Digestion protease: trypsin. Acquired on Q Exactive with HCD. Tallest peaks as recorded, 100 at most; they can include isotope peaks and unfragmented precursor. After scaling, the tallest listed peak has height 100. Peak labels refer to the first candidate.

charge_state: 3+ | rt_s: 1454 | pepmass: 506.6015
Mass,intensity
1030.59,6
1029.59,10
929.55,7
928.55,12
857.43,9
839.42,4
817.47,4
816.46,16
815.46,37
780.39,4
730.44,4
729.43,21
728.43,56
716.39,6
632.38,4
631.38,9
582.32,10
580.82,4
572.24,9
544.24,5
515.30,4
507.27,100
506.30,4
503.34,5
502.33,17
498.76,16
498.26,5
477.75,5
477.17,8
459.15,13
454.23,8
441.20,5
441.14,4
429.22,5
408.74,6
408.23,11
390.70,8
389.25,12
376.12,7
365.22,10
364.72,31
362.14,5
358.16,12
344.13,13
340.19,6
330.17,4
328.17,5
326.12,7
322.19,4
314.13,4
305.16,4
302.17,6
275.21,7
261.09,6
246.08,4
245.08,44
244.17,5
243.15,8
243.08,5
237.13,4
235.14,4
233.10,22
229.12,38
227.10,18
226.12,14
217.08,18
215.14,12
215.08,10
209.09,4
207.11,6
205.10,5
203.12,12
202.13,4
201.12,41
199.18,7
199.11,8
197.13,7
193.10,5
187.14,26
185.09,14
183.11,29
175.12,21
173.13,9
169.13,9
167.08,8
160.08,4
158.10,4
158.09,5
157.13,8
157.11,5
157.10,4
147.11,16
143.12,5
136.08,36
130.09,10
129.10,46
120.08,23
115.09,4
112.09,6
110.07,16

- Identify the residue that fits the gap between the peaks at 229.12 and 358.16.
  The gap is 129.04, which matches glutamate (E), residue mass 129.04.

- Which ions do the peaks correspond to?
  m/z 147.11: y_1 +K
m/z 275.21: y_2 +K
m/z 389.25: y_3 +N
m/z 502.33: y_4 +L
m/z 631.38: y_5 +E
m/z 728.43: y_6 +P
m/z 364.72: y_6(2+)
m/z 815.46: y_7 +S
m/z 408.23: y_7(2+)
m/z 928.55: y_8 +L
m/z 1029.59: y_9 +T
m/z 515.30: y_9(2+)
m/z 580.82: y_10(2+) +M
m/z 229.12: b_2 +LD
m/z 358.16: b_3 +E
m/z 129.10: y_1-H2O
m/z 130.09: y_1-NH3
m/z 572.24: b_5-H2O
m/z 201.12: a_2
m/z 330.17: a_3
m/z 302.17: TLS internal
m/z 314.13: SPE internal
m/z 340.19: PEL internal
m/z 344.13: EMT-H2O internal
m/z 362.14: EMT internal
m/z 376.12: DEM internal
m/z 454.23: PELN internal
m/z 477.17: DEMT internal
m/z 582.32: PELNK internal
m/z 202.13: a_2+i
m/z 365.22: y_6(2+)+i
m/z 408.74: y_7(2+)+i
m/z 503.34: y_4+i
m/z 632.38: y_5+i
m/z 729.43: y_6+i
m/z 730.44: y_6+2i
m/z 816.46: y_7+i
m/z 817.47: y_7+2i
m/z 929.55: y_8+i
m/z 1030.59: y_9+i

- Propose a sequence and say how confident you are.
  LDEMTLSPELNKK (firm)

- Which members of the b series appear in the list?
  b2 and b3.

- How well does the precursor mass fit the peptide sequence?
  The calculated m/z equals 506.6008; accordingly, the error equals +1.3 ppm.